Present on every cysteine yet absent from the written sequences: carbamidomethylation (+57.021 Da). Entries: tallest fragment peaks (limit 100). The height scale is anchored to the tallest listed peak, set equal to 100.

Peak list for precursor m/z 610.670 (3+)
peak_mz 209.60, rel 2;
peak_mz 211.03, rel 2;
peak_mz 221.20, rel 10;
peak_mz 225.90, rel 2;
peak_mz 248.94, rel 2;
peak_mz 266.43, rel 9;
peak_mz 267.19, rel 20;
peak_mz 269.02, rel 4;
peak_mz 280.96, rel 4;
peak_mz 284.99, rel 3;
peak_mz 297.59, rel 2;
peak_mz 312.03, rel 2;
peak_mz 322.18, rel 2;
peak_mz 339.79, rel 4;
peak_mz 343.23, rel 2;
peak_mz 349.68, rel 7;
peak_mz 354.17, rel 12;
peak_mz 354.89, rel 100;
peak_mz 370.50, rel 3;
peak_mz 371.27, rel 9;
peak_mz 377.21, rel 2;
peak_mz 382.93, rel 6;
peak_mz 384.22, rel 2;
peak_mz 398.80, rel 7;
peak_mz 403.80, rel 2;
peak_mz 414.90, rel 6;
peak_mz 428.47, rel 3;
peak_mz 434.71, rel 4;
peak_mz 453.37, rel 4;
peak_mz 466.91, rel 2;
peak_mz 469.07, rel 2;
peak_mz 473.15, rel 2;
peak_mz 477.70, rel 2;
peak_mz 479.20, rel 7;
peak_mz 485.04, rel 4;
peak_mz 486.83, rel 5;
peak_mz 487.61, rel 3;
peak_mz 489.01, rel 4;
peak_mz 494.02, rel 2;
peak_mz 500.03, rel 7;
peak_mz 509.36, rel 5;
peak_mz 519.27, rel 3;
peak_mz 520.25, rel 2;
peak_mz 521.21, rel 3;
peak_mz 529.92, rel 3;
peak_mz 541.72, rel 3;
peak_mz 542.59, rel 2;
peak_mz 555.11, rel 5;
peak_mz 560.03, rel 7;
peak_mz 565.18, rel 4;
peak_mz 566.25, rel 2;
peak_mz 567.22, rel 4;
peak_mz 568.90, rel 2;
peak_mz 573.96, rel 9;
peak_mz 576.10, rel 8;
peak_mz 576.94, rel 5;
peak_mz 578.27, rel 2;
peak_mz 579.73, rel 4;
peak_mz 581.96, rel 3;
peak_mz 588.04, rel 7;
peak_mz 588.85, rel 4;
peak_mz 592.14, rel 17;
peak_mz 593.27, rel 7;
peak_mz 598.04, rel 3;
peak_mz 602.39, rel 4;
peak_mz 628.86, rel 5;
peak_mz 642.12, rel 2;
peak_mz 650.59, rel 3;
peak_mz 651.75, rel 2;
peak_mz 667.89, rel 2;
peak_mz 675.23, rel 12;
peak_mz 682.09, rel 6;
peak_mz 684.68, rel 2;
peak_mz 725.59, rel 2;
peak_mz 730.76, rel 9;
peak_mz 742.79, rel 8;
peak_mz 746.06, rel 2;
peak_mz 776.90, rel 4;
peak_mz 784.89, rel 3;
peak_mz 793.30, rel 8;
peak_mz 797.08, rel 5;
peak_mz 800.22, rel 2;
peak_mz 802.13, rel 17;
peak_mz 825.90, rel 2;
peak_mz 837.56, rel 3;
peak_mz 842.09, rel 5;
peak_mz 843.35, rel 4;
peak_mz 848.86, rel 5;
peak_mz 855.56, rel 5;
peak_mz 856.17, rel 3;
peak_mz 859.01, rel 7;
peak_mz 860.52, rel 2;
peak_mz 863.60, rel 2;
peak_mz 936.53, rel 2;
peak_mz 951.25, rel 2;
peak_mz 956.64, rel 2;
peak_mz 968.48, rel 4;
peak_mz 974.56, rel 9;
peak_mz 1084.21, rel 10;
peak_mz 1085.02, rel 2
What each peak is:
560.03 → y_5
675.23 → y_6 +D
974.56 → y_9 +LDA
802.13 → y_16++
555.11 → b_6
642.12 → b_7 +S
793.30 → y_16-H2O++
Candidates, best first: {"LIGTVASTILDADGNEIK": "fairly high"}
Explained intensity: 11%; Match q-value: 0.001; Taxon: Trichococcus patagoniensis; Stretches of unproven order: G3-A6, T8-I9, L10-A12, G14-K18

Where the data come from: The sample is from Trichococcus patagoniensis. Cells lysed by French press; 40 µg protein run briefly on SDS gel, Coomassie stained, reduced and carbamidomethylated, cut into 4 slices, in-gel trypsin digestion; nanoLC–LTQ-Orbitrap XL MS/MS. Sample details: strain: DSM 18806T; material: cells; treatment: growth at 0 °C; extract: French press lysate, in-gel tryptic digest; fraction: gel slice a. The protease used was trypsin. Fragmentation was carried out by CID. Fragment masses are of low resolution, good to about 0.5 m/z.